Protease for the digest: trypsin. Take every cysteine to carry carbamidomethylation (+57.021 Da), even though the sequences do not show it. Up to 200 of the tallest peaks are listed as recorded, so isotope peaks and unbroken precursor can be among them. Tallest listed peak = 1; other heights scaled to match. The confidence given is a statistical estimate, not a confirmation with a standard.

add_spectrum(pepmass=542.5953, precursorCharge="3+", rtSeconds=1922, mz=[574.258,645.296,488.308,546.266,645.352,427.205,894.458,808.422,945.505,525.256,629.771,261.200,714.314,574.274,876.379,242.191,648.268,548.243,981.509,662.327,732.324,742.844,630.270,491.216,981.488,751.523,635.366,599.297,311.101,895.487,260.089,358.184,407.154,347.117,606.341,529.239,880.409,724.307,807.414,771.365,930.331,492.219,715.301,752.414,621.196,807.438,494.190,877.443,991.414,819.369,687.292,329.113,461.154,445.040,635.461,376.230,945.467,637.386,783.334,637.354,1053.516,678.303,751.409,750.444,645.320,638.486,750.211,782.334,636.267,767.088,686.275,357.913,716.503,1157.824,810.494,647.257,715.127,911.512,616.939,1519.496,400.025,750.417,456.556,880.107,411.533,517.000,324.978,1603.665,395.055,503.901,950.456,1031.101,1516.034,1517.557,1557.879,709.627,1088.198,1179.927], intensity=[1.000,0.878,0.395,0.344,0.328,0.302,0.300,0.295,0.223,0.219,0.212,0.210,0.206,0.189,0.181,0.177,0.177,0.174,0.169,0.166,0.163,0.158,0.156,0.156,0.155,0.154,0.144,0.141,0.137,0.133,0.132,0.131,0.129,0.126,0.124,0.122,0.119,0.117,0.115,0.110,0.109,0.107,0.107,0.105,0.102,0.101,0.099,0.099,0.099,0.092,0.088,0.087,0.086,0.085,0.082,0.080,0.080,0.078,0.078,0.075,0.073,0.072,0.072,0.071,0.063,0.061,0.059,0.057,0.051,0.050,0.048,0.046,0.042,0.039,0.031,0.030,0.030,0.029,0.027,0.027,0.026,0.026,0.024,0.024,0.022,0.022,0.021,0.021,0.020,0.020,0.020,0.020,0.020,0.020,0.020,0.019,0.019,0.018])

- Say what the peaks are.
  y4 at 488.308; y7 +GDF at 807.414; y8 +S at 894.458; y9 +S at 981.488; b3 +RNS at 358.184; b5 +SE at 574.258; b6 +A at 645.296; b7 +S at 732.324; b8 +S at 819.369; b9 +G at 876.379; b10 +D at 991.414; b4-H2O at 427.205; b7-H2O at 714.314; b7-NH3 at 715.301; a5 at 546.266; internal SGD at 260.089; internal SSGD at 347.117; internal SGDF at 407.154; internal DFLD at 491.216; internal DFLD iso1 at 492.219

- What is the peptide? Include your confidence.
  {"RNSSEASSGDFLDLK": "very high, 99%"}

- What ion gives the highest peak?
  The signal at m/z 574.258 corresponds to b5, namely the first 5 residues (RNSSE), charge 1+.

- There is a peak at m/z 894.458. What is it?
  m/z 894.458, ion y8, the last 8 residues (SGDFLDLK), charge 1+.